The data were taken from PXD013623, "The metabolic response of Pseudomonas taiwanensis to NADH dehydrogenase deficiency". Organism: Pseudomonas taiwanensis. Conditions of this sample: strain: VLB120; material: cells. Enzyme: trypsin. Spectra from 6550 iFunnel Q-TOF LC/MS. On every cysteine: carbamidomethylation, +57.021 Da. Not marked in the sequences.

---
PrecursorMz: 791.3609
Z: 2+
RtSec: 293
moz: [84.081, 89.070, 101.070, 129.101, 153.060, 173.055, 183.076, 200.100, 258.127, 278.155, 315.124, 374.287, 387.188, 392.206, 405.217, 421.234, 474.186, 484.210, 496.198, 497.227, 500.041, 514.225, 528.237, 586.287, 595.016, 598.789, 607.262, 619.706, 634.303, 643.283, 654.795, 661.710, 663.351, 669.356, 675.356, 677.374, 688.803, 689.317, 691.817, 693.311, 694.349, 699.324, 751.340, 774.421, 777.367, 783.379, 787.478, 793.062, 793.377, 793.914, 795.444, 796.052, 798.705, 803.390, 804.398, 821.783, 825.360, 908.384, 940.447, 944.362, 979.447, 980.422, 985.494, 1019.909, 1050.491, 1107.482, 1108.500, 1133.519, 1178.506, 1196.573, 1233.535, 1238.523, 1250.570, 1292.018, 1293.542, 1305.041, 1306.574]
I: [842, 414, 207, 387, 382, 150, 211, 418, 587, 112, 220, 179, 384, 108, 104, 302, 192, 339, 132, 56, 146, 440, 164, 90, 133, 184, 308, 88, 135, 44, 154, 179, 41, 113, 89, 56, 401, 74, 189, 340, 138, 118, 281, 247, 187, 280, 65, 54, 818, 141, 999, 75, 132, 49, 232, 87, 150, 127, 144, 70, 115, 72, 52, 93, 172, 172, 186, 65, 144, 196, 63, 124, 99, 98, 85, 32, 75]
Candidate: AQDAQQHAEQAQEK
ID confidence: 98%
Modified residues: none
Monoisotopic mass: 1580.7179 Da
Precursor mass error: -6.7 ppm
Order not fixed by the main ion series: A1-Q2, A8-Q10, E13-K14
Peak assignments: 84.08 -> immonium K-NH3 | 101.07 -> immonium Q | 129.10 -> y1-H2O | 183.08 -> b2-NH3 | 200.10 -> b2 | 315.12 -> b3 | 387.19 -> y3-NH3 | 514.23 -> b5 | 586.29 -> y5-NH3 | 598.79 -> y10 2+ | 634.30 -> y11 2+ | 691.82 -> y12 2+ | 803.39 -> y7 | 940.45 -> y8 | 1050.49 -> y9-H2O | 1107.48 -> b10 | 1178.51 -> b11 | 1196.57 -> y10 | 1250.57 -> y11-NH3 | 1306.57 -> b12